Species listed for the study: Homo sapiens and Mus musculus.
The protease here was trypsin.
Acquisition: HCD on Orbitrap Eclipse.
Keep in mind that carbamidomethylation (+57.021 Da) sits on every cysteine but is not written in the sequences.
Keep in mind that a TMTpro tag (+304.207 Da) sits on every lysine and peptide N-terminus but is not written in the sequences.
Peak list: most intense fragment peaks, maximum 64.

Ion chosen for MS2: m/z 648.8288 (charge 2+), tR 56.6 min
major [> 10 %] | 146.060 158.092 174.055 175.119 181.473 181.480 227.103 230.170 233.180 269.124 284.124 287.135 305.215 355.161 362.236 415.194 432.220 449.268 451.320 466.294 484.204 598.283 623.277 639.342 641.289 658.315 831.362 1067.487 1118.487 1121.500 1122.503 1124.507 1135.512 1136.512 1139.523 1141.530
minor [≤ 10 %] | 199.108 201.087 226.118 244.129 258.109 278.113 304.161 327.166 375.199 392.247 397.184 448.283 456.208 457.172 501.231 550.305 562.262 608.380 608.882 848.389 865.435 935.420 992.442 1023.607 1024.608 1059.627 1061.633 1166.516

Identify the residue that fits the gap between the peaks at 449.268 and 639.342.
The distance between the peaks is 190.074, which fits the residue mass of tryptophan (W) with oxidation to kynurenine, 190.074.

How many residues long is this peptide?
The peptide is 9 residues long.

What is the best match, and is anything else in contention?
- GSW(+3.99)PEGAER - 0.90

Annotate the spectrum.
y_1 +R (175.119); y_2 +E (304.161); y_3 +A (375.199); y_4 +G (432.220); y_6 +PE (658.315); y_7 +W(+3.99) (848.389); y_8 +S (935.420); b_1 +G (362.236); b_2 +S (449.268); b_3 +W(+3.99) (639.342); b_5 +PE (865.435); y_1-NH3 (158.092); y_2-NH3 (287.135); y_4-NH3 (415.194); y_6-NH3 (641.289); y_7-NH3 (831.362); internal EGA (258.109); internal PEG (284.124); internal PEGA (355.161); internal PEGAE (484.204); cleaved tag (305.215)

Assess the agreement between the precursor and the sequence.
Calculated m/z: 648.8288; error: 0.0 ppm.